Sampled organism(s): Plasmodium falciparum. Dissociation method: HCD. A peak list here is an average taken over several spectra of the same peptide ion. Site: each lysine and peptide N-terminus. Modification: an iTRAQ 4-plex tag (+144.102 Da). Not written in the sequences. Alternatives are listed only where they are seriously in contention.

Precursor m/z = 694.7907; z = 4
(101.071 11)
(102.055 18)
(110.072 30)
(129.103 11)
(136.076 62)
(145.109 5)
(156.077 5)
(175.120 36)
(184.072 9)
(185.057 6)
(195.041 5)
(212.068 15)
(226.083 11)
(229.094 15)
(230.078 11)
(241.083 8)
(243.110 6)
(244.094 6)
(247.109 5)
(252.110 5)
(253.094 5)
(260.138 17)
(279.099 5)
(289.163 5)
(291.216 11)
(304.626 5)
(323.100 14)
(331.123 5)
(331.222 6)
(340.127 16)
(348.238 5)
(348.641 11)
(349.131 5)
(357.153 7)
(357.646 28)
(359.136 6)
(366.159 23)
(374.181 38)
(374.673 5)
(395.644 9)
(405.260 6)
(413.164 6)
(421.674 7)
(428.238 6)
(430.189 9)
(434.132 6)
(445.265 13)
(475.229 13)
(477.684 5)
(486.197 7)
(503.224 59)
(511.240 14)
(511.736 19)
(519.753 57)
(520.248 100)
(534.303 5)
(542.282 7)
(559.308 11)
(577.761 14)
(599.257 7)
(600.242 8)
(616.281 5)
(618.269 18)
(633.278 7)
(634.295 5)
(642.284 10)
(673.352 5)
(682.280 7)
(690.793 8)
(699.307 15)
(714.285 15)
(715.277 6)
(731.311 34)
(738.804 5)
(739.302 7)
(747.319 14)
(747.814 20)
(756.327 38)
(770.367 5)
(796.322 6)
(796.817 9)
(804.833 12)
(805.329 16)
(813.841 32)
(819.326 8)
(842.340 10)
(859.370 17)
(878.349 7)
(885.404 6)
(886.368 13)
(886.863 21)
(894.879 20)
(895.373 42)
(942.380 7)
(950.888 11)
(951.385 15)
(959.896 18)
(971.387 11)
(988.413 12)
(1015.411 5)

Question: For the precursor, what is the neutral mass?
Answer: 2775.134 Da, calculated as (m/z − 1.00728) × 4.

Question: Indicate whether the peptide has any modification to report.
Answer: No, none to report.

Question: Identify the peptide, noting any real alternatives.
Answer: DNENNQEYDNNEDHNNNNNRR
Estimated probability: 0.99

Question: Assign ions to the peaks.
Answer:
101.07: Imm-Q
102.06: Imm-E
110.07: Imm-H
136.08: Imm-Y
145.11: intact tag
175.12: y1
226.08: int(NE-H2O)
229.09: int(NN)
230.08: int(DN)
243.11: int(NQ)
244.09: int(NE)
252.11: int(HN)
253.09: int(DH)
260.14: b1
279.10: int(YD)
331.22: y2
357.15: b2-NH3
366.16: int(HNN)
374.18: b2
428.24: y3-NH3
445.27: y3
475.23: a3
486.20: b3-NH3
503.22: b3
511.24: y8-NH3 2+
519.75: y8 2+
542.28: y4-NH3
559.31: y4
599.26: b4-H2O
600.24: b4-NH3
633.28: y10-NH3 2+
673.35: y5
714.29: b5-NH3
715.28: b5-NH3 isotope
731.31: b5
747.32: y12-NH3 2+
747.81: y12-NH3 2+ isotope
770.37: y6-NH3
804.83: y13-NH3 2+
805.33: y13-NH3 2+ isotope
842.34: b6-NH3
859.37: b6
886.37: y14-NH3 2+
886.86: y14-NH3 2+ isotope
894.88: y14 2+
895.37: y14 2+ isotope
950.89: y15-NH3 2+
951.39: y15-NH3 2+ isotope
971.39: b7-NH3
988.41: b7

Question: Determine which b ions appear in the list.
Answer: b1, b2, b3, b5, b6 and b7.